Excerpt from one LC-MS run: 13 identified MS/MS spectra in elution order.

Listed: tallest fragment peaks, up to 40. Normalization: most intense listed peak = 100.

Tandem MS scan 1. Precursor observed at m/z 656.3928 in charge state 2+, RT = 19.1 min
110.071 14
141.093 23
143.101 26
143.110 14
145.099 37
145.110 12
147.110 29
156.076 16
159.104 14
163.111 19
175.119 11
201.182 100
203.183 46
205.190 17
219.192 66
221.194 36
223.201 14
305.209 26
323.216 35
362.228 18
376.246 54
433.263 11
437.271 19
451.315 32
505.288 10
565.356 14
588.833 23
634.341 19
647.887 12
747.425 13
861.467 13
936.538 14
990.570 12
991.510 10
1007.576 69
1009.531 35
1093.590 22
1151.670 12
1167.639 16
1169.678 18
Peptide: (itraq8)-AGSNINK(itraq8), 0.99
Assignments: intact tag 305.209 | b1 376.246 | b2 433.263 | y1 451.315 | y2 565.356 | b4 634.341 | b5 747.425 | b6 861.467 | y6 936.538

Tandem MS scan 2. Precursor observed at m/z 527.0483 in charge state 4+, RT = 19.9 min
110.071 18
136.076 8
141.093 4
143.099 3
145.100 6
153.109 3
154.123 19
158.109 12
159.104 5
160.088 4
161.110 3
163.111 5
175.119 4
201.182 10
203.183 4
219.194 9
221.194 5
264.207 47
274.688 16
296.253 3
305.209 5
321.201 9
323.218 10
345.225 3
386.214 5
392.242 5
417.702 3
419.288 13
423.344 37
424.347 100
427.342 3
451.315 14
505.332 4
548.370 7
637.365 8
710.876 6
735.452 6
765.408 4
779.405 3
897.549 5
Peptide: (itraq8)-SLYEQQRPNHPK(itraq8), 0.90
Assignments: imm(H) 110.071 | imm(Y) 136.076 | y2++ 274.688 | intact tag 305.209 | b1 392.242 | y1 451.315 | b2 505.332 | y2 548.370 | b9++ 710.876 | b10++ 779.405

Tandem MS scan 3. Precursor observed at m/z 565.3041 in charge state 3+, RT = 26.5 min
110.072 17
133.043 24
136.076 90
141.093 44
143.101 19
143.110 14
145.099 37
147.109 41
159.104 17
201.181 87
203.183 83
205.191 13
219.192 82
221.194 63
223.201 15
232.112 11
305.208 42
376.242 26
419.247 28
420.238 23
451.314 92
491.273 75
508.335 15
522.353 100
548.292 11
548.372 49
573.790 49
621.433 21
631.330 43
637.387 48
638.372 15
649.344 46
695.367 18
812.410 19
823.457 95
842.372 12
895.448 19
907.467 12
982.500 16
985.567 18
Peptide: (itraq8)-DAGTYTC(cam)VAK(itraq8), 0.99
Assignments: imm(C(cam)) 133.043 | imm(Y) 136.076 | b1 420.238 | y1 451.314 | b2 491.273 | y2 522.353 | b3 548.292 | y3 621.433 | b4-H2O 631.330 | b4 649.344 | b5 812.410 | b6-H2O 895.448

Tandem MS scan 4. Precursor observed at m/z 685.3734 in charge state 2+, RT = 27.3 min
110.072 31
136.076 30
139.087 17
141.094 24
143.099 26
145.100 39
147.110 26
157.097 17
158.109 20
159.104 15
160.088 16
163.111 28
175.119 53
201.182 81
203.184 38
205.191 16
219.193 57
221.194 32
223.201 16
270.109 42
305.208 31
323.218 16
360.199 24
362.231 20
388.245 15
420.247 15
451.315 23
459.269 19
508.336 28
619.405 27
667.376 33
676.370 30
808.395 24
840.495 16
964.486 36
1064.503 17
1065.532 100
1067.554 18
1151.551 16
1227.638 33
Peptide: (itraq8)-TGVGYENIGR, 0.90
Assignments: imm(Y) 136.076 | y1 175.119 | y4 459.269 | parent-H2O++ 676.370 | y7 808.395 | y9 964.486

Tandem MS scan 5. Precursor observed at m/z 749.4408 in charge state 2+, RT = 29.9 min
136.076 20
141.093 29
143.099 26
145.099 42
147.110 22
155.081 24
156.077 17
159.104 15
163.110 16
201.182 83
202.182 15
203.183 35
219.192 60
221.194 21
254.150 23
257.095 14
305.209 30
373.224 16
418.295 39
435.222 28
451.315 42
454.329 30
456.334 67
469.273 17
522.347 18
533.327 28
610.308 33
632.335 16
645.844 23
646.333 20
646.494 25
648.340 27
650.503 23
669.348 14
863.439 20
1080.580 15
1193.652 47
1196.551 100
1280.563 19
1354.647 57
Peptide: (itraq8)-IDDSQLAK(itraq8), 0.99
Assignments: intact tag 305.209 | b1 418.295 | y1 451.315 | y2 522.347 | b2 533.327 | b3 648.340 | b5 863.439 | y7 1080.580

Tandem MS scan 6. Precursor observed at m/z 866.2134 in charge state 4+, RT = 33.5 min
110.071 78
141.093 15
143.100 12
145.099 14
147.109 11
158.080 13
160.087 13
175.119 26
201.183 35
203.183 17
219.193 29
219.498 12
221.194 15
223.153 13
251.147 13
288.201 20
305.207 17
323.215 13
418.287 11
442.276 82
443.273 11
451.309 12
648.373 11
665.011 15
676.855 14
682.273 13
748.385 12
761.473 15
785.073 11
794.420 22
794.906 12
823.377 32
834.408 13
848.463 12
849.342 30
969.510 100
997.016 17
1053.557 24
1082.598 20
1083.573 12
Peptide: (itraq8)-GC(cam)GPEK(itraq8)DHVYLQLHHLPQEQLAQR, 0.90
Assignments: imm(H) 110.071 | y1 175.119 | b12+++ 665.011 | b7++ 676.855 | b14+++ 748.385 | b9++ 794.906 | y8 969.510 | b12++ 997.016 | b13++ 1053.557 | y9 1082.598

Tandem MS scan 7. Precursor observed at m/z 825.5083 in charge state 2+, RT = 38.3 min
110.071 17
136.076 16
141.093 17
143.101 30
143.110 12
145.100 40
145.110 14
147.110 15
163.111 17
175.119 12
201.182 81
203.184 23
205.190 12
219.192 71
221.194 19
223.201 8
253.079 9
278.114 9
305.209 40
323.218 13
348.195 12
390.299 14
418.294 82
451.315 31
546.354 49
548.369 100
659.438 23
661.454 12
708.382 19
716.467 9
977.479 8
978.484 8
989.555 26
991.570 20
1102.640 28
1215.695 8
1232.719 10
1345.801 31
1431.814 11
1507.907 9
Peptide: (itraq8)-IQLGGSELPK(itraq8), 0.99
Assignments: intact tag 305.209 | a1 390.299 | b1 418.294 | y1 451.315 | b2 546.354 | y2 548.369 | b3 659.438 | y3 661.454 | b7 989.555 | y7 991.570 | b8 1102.640 | y9-NH3 1215.695 | y9 1232.719

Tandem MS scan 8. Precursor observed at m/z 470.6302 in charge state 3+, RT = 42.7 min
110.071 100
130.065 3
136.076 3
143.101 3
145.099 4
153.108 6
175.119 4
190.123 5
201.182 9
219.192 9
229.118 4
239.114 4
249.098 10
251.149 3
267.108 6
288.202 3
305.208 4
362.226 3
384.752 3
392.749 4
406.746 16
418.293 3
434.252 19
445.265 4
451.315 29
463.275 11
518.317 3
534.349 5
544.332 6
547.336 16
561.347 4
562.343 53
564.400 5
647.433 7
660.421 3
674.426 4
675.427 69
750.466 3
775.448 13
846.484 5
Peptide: (itraq8)-EILDAIK(itraq8), 0.95
Assignments: b1 434.252 | y1 451.315 | b2 547.336 | y2 564.400 | b3 660.421 | y4 750.466 | b4 775.448 | b5 846.484

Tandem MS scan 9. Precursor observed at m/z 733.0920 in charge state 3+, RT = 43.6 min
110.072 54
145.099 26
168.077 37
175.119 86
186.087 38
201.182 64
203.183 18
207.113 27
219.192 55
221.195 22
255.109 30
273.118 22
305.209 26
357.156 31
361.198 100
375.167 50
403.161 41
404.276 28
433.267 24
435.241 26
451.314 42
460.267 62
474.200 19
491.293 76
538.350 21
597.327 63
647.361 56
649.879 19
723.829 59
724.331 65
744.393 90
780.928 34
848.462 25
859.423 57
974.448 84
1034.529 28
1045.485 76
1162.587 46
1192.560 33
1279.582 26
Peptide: (itraq8)-K(itraq8)EDIFGFDVSK(itraq8), 0.90
Assignments: intact tag 305.209 | y1 451.314 | b3++ 491.293 | y2 538.350 | b6++ 649.879 | b8++ 780.928

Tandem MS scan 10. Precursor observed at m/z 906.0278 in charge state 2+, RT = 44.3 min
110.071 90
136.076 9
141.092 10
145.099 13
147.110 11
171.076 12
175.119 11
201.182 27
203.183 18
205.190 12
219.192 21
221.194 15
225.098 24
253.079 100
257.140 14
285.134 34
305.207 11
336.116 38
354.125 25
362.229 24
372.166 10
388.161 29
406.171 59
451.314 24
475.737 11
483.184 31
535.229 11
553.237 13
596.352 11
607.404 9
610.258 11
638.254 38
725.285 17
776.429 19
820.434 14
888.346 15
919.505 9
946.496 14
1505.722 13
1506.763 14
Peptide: (itraq8)-GIETDVWVGVK(itraq8), 0.90
Assignments: b1 362.229 | y1 451.314 | y3 607.404 | b5 820.434 | b6 919.505

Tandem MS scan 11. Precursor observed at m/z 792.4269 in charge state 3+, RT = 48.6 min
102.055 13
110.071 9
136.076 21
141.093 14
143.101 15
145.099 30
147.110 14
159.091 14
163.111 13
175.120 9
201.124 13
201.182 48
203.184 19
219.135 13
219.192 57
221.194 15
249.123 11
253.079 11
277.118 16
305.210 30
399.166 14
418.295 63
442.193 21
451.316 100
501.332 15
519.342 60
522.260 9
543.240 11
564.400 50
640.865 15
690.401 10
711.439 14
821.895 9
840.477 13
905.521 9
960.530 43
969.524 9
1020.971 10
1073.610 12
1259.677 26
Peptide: (itraq8)-ITPTQDLGEFEEM(ox)IK(itraq8), 0.99
Assignments: imm(E) 102.055 | internal-EF-CO 249.123 | internal-EF 277.118 | intact tag 305.210 | b1 418.295 | internal-PTQD 442.193 | y1 451.316 | b2-H2O 501.332 | b2 519.342 | y2 564.400 | y3 711.439 | y4 840.477 | y5-CH4SO 905.521 | b6 960.530 | y5 969.524 | b7 1073.610 | b9 1259.677

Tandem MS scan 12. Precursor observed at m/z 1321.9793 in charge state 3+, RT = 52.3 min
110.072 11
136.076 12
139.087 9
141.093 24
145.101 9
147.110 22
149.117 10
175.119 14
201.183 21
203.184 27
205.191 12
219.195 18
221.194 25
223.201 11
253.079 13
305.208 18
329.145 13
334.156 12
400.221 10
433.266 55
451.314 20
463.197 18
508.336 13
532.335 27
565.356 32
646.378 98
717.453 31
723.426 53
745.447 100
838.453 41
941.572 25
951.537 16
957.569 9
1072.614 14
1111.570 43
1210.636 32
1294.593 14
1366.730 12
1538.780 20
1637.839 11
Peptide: (itraq8)-QVNVPVM(ox)TNNDC(cam)DSVYGIVGDGVVC(cam)IDGTGGK(itraq8), 0.99
Assignments: imm(Y) 136.076 | internal-VGDG 329.145 | b1 433.266 | y1 451.314 | y2 508.336 | b2 532.335 | y3 565.356 | b3 646.378 | a4 717.453 | y5 723.426 | b4 745.447 | y6 838.453 | b6 941.572 | y7 951.537 | y8 1111.570 | y9 1210.636 | y11 1366.730 | y13 1538.780 | y14 1637.839

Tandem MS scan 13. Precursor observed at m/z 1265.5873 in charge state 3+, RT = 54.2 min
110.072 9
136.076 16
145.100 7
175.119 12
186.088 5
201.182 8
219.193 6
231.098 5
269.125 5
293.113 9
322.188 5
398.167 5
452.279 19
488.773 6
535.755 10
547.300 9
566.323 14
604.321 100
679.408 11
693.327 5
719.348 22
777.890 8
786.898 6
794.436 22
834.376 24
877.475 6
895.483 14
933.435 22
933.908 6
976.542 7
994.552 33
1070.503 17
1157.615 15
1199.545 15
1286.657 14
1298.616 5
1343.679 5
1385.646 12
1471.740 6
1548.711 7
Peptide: (itraq8)-FNLDTVYEGQTEIDGEMYSVEHVDDGPGAFR, 0.99
Assignments: imm(H) 110.072 | imm(Y) 136.076 | y1 175.119 | internal-GQ 186.088 | internal-TE 231.098 | internal-YE 293.113 | y2 322.188 | b1 452.279 | y10++ 535.755 | y5 547.300 | b2 566.323 | y6 604.321 | b3 679.408 | y13++ 693.327 | y7 719.348 | b4 794.436 | y8 834.376 | b5-H2O 877.475 | b5 895.483 | y9 933.435 | b6-H2O 976.542 | b6 994.552 | y10 1070.503 | b7 1157.615 | y11 1199.545 | b8 1286.657 | y12 1298.616 | b9 1343.679 | y13 1385.646 | b10 1471.740 | y14 1548.711

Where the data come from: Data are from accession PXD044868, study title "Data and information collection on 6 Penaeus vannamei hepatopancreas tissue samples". This sample is of Penaeus vannamei origin. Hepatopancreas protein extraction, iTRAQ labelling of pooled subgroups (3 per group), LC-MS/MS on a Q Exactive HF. Experimental condition: material: hepatopancreas; treatment: white spot syndrome virus infection; time: 12 h post infection. The protease here was trypsin. Which instrument? Q Exactive HF.